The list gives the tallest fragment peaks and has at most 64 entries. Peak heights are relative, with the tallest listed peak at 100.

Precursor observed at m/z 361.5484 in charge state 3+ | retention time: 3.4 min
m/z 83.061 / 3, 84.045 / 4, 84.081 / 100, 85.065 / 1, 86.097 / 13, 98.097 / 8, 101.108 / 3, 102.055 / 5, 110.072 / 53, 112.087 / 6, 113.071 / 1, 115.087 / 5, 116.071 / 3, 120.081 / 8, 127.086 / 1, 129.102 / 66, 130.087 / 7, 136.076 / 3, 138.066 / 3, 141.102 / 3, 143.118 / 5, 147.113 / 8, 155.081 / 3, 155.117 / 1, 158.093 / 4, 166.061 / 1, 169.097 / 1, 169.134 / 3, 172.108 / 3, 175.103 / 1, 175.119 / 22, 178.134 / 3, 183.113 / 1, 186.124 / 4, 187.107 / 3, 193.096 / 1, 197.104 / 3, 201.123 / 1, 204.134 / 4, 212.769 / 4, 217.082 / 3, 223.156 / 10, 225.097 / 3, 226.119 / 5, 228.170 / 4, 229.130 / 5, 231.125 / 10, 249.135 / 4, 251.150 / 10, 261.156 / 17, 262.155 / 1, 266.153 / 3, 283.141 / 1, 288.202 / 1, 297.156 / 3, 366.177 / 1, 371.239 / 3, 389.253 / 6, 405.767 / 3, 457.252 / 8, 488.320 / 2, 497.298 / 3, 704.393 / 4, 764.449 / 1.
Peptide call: KHLSEVKGGK (firm, 99%)
Modifications: none | Theoretical neutral mass: 1081.6244 Da | Backbone bonds with an ion: 6 of 9 | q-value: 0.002 | From protein: Glycerate 2-kinase (SAMN04488557_0603, A0A1I7MWS1) | Location: 170-179 | Observed mass: 1081.623 Da
Matched peaks:
ion	m/z
Imm-E-18	84.045
Imm-K-17	84.081
Imm-L/I	86.097
a1	101.108
Imm-E	102.055
Imm-H	110.072
y1-18	129.102
y1-17	130.087
y1	147.113
y2-18	186.124
y2-17	187.107
y2	204.134
b2-17	249.135
y3	261.156
y4-18	371.239
y4	389.253
y5	488.320
y7	704.393

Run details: This sample is of Hyphomicrobium sp. MC8b origin. Sample details: strain: MC8b; material: cells; medium: mineral minimal medium; time: exponential phase; genome: PRJEB40967. Proteolysis was carried out with trypsin. Mass spectrometer used: Q Exactive HF.